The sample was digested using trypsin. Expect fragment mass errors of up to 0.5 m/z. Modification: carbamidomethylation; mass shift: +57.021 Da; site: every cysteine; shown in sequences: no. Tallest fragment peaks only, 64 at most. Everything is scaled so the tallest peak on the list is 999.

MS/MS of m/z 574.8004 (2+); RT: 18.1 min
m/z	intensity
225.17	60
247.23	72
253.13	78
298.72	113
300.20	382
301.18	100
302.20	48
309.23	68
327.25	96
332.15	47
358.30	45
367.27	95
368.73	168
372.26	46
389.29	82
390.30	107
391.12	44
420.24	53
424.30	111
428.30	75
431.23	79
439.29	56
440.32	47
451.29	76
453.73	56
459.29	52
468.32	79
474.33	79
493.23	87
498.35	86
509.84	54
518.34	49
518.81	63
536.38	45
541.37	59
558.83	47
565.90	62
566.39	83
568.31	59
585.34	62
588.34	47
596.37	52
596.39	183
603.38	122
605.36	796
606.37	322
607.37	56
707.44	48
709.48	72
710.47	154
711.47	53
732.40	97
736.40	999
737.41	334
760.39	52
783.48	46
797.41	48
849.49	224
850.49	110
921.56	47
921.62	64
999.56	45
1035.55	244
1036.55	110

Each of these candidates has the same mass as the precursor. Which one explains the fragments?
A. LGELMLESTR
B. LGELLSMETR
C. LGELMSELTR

The peptide is LGELMSELTR (C). Match counts for b and y ions: 7 for A, 7 for B and 9 for C.

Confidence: very strong, 99%
Interpreted peaks: b3 300.20 | y6++ 368.73 | y3-NH3 372.26 | y3 389.29 | y4 518.34 | parent-H2O++ 565.90 | y5-NH3 588.34 | a6 603.38 | y5 605.36 | y5 13C 606.37 | a7 732.40 | y6 736.40 | y6 13C 737.41 | b7 760.39 | y7 849.49 | y7 13C 850.49 | y9 1035.55 | y9 13C 1036.55